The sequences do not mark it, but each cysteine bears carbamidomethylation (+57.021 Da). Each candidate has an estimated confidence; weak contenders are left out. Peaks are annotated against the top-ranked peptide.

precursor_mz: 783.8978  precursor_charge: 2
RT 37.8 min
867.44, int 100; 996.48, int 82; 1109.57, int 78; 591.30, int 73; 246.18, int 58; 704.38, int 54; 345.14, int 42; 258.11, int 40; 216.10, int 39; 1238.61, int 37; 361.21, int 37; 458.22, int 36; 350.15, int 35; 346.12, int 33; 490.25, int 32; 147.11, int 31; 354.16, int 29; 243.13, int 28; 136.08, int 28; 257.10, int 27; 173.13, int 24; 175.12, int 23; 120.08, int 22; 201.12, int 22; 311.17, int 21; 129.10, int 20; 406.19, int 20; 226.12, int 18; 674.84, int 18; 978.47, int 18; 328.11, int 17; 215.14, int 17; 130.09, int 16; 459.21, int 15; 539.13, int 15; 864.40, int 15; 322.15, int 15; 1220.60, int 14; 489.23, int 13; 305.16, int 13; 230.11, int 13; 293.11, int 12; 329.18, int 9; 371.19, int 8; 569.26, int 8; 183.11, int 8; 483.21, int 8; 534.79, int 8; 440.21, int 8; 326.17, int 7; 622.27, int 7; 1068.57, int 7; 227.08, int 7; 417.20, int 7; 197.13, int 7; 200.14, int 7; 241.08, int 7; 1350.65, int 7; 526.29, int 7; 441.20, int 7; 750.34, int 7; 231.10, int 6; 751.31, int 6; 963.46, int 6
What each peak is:
| m/z | ion |
|---|---|
| 147.11 | y1 +K |
| 246.18 | y2 +V |
| 361.21 | y3 +D |
| 490.25 | y4 +E |
| 591.30 | y5 +T |
| 704.38 | y6 +L |
| 867.44 | y7 +Y |
| 996.48 | y8 +E |
| 1109.57 | y9 +L |
| 1238.61 | y10 +E |
| 201.12 | b2 +LS |
| 329.18 | b3 +Q |
| 458.22 | b4 +E |
| 129.10 | y1-H2O |
| 130.09 | y1-NH3 |
| 978.47 | y8-H2O |
| 1220.60 | y10-H2O |
| 674.84 | y11-H2O++ |
| 183.11 | b2-H2O |
| 311.17 | b3-H2O |
| 440.21 | b4-H2O |
| 441.20 | b4-NH3 |
| 173.13 | a2 |
| 197.13 | int(LT-H2O) |
| 215.14 | int(LT) |
| 216.10 | int(SQ) |
| 230.11 | int(QE-CO) |
| 231.10 | int(TE) |
| 243.13 | int(EL) |
| 258.11 | int(QE) |
| 293.11 | int(EY) |
| 328.11 | int(TED-H2O) |
| 345.14 | int(SQE) |
| 346.12 | int(TED) |
| 371.19 | int(QEL) |
| 406.19 | int(LEY) |
| 136.08 | imm. Y |
Proposed peptide: LSQELEYLTEDVK
Conf.: near certain, 99%
Elemental formula: C69H111N15O26 | Calculated monoisotopic mass: 1565.7825 Da | Error: -0.9 ppm | Matched intensity: 76% | Backbone bonds with an ion: 11 of 12 | From protein: Nucleoprotein TPR (TPR, P12270) | Organism: Homo sapiens | Observed mass: 1565.781 Da | Residues the ladder does not order: L1-S2

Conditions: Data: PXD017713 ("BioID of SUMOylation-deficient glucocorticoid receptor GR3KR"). Sample from Homo sapiens. The sample: strain: Flp-In 293 T-REx; material: cells; genotype: BirA*-GR3KR SUMOylation-deficient glucocorticoid receptor (K277,293,703R), tetracycline-inducible; treatment: dexamethasone; time: 6 h; extract: Strep-Tactin biotin pull-down. Cleavage enzyme: trypsin. Instrument: LTQ Orbitrap Elite; fragmentation: HCD.